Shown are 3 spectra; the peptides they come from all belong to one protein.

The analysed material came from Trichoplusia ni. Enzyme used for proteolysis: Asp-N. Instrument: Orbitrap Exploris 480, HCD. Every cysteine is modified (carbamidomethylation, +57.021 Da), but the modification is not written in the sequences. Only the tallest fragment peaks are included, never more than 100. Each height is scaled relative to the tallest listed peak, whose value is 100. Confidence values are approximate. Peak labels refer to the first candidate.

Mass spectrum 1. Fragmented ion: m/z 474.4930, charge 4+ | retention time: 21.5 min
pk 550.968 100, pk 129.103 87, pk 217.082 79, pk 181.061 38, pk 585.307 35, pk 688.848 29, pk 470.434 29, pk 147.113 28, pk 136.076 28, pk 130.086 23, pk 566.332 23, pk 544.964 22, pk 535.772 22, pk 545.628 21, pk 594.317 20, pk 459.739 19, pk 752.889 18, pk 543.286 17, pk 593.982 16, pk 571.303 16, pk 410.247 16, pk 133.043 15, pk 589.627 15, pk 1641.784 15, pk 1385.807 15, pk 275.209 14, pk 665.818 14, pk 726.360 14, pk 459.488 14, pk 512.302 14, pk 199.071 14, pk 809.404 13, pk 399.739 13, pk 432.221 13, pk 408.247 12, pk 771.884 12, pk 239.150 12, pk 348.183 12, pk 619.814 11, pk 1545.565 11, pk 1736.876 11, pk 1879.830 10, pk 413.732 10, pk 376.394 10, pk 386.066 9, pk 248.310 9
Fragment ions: 147.113 (y1) | 275.209 (y2) | 566.332 (y4) | 726.360 (y5) | 550.968 (y13+++) | 593.982 (y14+++) | 535.772 (b9++) | 585.307 (b10++) | 129.103 (y1-H2O) | 130.086 (y1-NH3) | 217.082 (a2) | 133.043 (immonium C(cam)) | 136.076 (immonium Y) | 594.317 (y14+++ M+1)
Plausible peptides:
* DEGTQRRQVVCYQKK 99%

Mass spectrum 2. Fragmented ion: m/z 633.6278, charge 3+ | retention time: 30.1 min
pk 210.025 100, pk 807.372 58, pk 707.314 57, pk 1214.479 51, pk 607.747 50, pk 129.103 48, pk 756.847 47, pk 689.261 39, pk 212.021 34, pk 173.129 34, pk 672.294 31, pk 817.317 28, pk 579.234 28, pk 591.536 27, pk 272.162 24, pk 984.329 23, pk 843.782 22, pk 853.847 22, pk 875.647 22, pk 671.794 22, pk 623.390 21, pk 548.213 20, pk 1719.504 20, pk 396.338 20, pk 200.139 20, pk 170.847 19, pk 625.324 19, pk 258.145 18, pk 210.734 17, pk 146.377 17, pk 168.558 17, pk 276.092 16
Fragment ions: 689.261 (y5) | 817.317 (y6) | 579.234 (y9++) | 1214.479 (y10) | 607.747 (y10++) | 671.794 (y11++) | 707.314 (y12++) | 756.847 (y13++) | 807.372 (y14++) | 625.324 (b13-H2O++) | 258.145 (a3) | 200.139 (int AK) | 272.162 (int GIT) | 672.294 (y11++ M+1)
Plausible peptides:
* DGITVAKGPDQQGCHCR 99%

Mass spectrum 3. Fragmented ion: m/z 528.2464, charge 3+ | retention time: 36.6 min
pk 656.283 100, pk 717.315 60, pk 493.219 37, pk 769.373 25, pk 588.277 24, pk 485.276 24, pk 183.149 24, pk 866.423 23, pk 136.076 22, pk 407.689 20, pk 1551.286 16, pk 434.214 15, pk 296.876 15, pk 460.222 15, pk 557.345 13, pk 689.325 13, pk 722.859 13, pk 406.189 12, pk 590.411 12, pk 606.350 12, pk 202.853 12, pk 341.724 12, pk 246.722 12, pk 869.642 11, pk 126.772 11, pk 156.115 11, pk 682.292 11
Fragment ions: 406.189 (y3) | 493.219 (y4) | 656.283 (y5) | 769.373 (y6) | 866.423 (y7) | 460.222 (b4) | 588.277 (b5) | 717.315 (b6) | 407.689 (b7++) | 689.325 (a6) | 136.076 (immonium Y)
Plausible peptides:
* DSRTQEPIYSARC 99%

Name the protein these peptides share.
Hemolin (LOC113507179, A0A7E5WY89).